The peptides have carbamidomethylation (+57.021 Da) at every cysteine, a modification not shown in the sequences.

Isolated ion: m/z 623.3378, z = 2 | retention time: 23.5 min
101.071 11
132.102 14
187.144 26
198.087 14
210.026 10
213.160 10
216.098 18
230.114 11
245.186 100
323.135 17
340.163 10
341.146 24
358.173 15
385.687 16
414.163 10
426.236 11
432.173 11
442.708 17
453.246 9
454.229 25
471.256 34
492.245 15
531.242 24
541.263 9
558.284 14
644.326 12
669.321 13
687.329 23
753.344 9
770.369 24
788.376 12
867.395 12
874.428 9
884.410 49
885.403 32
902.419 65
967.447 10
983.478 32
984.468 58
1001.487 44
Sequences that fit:
  NETTAQEKVII 75%
  NTETAQEKVII 10%
  NETTAQKEVII 5%
These differ by one swap of neighbours.
Observed mass: 1244.661 Da
Peak assignments for the first candidate: 132.102: y1, 245.186: y2, 902.419: b8, 1001.487: b9, 884.410: b8-H2O, 885.403: b8-NH3, 442.708: b8-H2O++, 983.478: b9-H2O, 984.468: b9-NH3, 492.245: b9-H2O++, 216.098: a2, 874.428: a8, 213.160: internal VI, 101.071: Imm-Q

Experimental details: Cleavage enzyme: trypsin. Instrument = Orbitrap Fusion Lumos.